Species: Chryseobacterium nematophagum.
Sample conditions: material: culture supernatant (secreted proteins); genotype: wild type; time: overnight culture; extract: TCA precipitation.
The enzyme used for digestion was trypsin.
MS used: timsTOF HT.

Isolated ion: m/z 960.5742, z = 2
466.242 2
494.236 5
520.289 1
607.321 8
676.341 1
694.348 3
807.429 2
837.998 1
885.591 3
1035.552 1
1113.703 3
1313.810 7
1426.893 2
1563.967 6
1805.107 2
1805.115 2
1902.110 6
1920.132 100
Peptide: DIQHISILDLSGIVIKR - highly likely
Mods: none; Formula: C86H150N24O25; Monoisotopic mass: 1919.1204 Da; Share of listed intensity explained: 95%; Observed mass: 1919.134 Da; Residues whose order the peaks leave open: I2-Q3, L8-D9, L10-R17
Ions assigned: 885.591 -> y8; 1113.703 -> y10; 1313.810 -> y12; 1426.893 -> y13; 1563.967 -> y14; 1805.107 -> y16; 494.236 -> b4; 607.321 -> b5; 694.348 -> b6; 807.429 -> b7; 1035.552 -> b9; 837.998 -> y15-NH3^2; 676.341 -> b6-H2O; 466.242 -> a4; 1920.132 -> p